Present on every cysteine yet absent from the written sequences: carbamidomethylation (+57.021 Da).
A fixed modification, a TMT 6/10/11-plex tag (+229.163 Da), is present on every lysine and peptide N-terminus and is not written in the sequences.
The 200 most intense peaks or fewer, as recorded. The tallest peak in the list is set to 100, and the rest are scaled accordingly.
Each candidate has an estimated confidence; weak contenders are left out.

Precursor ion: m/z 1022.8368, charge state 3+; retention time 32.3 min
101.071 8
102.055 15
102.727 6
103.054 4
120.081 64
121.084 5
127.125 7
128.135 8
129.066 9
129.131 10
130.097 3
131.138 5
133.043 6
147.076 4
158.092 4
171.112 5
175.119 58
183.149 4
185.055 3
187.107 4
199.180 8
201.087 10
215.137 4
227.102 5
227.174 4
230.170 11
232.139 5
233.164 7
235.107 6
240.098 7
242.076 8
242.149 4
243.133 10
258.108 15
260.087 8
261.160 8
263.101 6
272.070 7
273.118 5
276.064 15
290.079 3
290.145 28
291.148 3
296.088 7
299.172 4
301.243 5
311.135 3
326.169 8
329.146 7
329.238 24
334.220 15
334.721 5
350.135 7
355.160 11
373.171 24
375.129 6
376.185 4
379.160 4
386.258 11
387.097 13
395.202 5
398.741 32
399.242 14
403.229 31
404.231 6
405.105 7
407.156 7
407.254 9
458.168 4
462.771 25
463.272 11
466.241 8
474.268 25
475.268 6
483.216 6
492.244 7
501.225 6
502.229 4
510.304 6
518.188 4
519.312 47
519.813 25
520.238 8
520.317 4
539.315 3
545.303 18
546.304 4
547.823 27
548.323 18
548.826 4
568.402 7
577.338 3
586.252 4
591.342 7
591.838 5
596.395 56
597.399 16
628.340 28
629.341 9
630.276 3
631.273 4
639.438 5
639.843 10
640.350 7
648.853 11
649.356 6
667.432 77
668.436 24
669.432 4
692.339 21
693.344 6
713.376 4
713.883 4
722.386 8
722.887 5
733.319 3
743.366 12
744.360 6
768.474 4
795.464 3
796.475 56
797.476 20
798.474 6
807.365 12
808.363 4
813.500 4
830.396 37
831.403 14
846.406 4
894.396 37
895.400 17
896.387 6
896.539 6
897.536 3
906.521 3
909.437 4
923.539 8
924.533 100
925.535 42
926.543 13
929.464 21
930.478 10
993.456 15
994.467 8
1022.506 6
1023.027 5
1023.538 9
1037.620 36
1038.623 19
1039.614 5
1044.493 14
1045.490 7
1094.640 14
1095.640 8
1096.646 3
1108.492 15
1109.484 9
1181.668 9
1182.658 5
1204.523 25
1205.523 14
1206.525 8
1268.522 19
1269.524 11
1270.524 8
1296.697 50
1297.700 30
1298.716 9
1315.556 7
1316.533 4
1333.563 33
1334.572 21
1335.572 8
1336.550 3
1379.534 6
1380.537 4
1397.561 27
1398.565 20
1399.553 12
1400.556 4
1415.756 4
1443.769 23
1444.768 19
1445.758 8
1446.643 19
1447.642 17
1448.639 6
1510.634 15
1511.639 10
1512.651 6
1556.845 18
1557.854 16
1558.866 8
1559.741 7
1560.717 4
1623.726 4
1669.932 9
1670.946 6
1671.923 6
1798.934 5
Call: VGPLAEQLGSDFLIECDVSDM(ox)AALDR
Confidence: 99%
PTMs: oxidation on M21
Formula: C128[13C]4H213N32[15N]O46S2
Calculated mass: 3065.4888 Da
Mass error: -0.1 ppm
Matched intensity: 74%
Backbone bonds with an ion: 24 of 25
Organism: Qipengyuania flava
Observed mass: 3065.489 Da
Ion assignments: {"101.071": "imm Q", "102.055": "imm E", "120.081": "imm F", "121.084": "imm F isotope", "127.125": "reporter", "128.135": "reporter", "129.131": "reporter", "131.138": "reporter", "133.043": "imm C(cam)", "158.092": "y1-NH3", "171.112": "int LG", "175.119": "y1", "187.107": "int VS", "199.180": "int LI-CO", "201.087": "int AE", "215.137": "int IE-CO", "227.174": "int LI", "230.170": "cleaved tag", "233.164": "int FL-CO", "235.107": "int DF-CO", "240.098": "int EQ-H2O", "242.076": "int GSD-H2O", "242.149": "int QL", "243.133": "int IE", "258.108": "int EQ", "260.087": "int GSD", "261.160": "int FL", "263.101": "int DF", "272.070": "int EC-H2O", "273.118": "y2-NH3", "276.064": "int CD", "290.079": "int EC", "290.145": "y2", "291.148": "y2 isotope", "299.172": "int QLG", "301.243": "a1", "311.135": "int AEQ-H2O", "329.146": "int AEQ", "329.238": "b1", "350.135": "int SDF", "373.171": "int LGSD", "375.129": "int CDV", "376.185": "int DFL", "386.258": "b2", "387.097": "int ECD-H2O", "403.229": "y3", "404.231": "y3 isotope", "405.105": "int ECD", "407.156": "int GSDF", "474.268": "y4", "475.268": "y4 isotope", "518.188": "int IECD", "545.303": "y5", "546.304": "y5 isotope", "568.402": "a4", "596.395": "b4", "597.399": "b4 isotope", "628.340": "y6-CH4SO", "629.341": "y6-CH4SO isotope", "639.438": "a5", "667.432": "b5", "668.436": "b5 isotope", "692.339": "y6", "693.344": "y6 isotope", "743.366": "y7-CH4SO", "796.475": "b6", "797.476": "b6 isotope", "798.474": "b6 2nd isotope", "807.365": "y7", "808.363": "y7 isotope", "830.396": "y8-CH4SO", "831.403": "y8-CH4SO isotope", "894.396": "y8", "895.400": "y8 isotope", "896.539": "a7", "897.536": "a7 isotope", "906.521": "b7-H2O", "924.533": "b7", "925.535": "b7 isotope", "926.543": "b7 2nd isotope", "929.464": "y9-CH4SO", "993.456": "y9", "994.467": "y9 isotope", "1037.620": "b8", "1038.623": "b8 isotope", "1044.493": "y10-CH4SO", "1045.490": "y10-CH4SO isotope", "1094.640": "b9", "1095.640": "b9 isotope", "1096.646": "b9 2nd isotope", "1108.492": "y10", "1181.668": "b10", "1204.523": "y11-CH4SO", "1205.523": "y11-CH4SO isotope", "1206.525": "y11-CH4SO 2nd isotope", "1268.522": "y11", "1269.524": "y11 isotope", "1270.524": "y11 2nd isotope", "1296.697": "b11", "1297.700": "b11 isotope", "1333.563": "y12-CH4SO", "1334.572": "y12-CH4SO isotope", "1335.572": "y12-CH4SO 2nd isotope", "1397.561": "y12", "1398.565": "y12 isotope", "1443.769": "b12", "1444.768": "b12 isotope", "1446.643": "y13-CH4SO", "1447.642": "y13-CH4SO isotope", "1448.639": "y13-CH4SO 2nd isotope", "1556.845": "b13", "1557.854": "b13 isotope", "1558.866": "b13 2nd isotope", "1559.741": "y14-CH4SO", "1623.726": "y14", "1669.932": "b14", "1670.946": "b14 isotope"}

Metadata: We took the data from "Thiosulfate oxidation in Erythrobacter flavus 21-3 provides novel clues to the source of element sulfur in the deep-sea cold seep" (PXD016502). The sample was sourced from Qipengyuania flava. The study asks how the cold-seep bacterium Erythrobacter flavus 21-3, which lacks the Sox complex, oxidises thiosulfate and makes zero-valent sulfur. TMT proteomics compared cells grown in 2216E medium with or without 40 mM thiosulfate, harvested at 18 h and 36 h, in three biological replicates. Candidate genes were then tested with knockout mutants. Sample details: strain: 21-3; genome: CP032228; material: cells; genotype: wild type; medium: 2216E marine broth in artificial seawater. Protein cleavage by trypsin. Run on Q Exactive Plus, fragmented with HCD.